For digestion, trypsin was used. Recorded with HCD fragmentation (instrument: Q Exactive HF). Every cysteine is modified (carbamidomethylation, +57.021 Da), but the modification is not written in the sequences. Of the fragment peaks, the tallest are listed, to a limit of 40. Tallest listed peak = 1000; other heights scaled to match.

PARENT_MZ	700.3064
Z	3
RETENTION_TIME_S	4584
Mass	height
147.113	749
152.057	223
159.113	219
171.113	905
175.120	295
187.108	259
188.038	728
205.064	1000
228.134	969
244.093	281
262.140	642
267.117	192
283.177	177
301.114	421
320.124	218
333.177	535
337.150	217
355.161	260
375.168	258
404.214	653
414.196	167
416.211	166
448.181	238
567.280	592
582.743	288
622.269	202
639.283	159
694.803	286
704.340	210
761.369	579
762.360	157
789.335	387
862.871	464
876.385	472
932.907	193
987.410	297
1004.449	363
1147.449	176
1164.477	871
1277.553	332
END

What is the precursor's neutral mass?
2097.897 Da = 3 × (m/z − 1.00728).

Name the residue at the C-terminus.
Residue: lysine (K).

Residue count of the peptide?
19 amino acid residues.

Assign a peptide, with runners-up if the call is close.
AVGM[Oxidation]FGDQLCQDGHYAADK - 99%

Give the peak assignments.
147.113 (y1); 262.140 (y2); 333.177 (y3); 404.214 (y4); 567.280 (y5); 704.340 (y6); 876.385 (y8); 1004.449 (y9); 1164.477 (y10); 582.743 (y10(2+)); 1277.553 (y11); 639.283 (y11(2+)); 789.335 (y14(2+)); 862.871 (y15(2+)); 171.113 (b2); 228.134 (b3); 375.168 (b4); 987.410 (y9-NH3); 1147.449 (y10-NH3); 694.803 (y12-NH3(2+)); 205.064 (internal GM[Oxidation]); 244.093 (internal DQ); 301.114 (internal GDQ); 320.124 (internal FGD); 414.196 (internal GDQL); 448.181 (internal FGDQ)

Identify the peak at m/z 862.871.
Identity of m/z 862.871: y15(2+) - the last 15 residues (FGDQLCQDGHYAADK), charge 2+.

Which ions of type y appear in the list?
y1, y2, y3, y4, y5, y6, y8, y9, y10, y11, y14 and y15.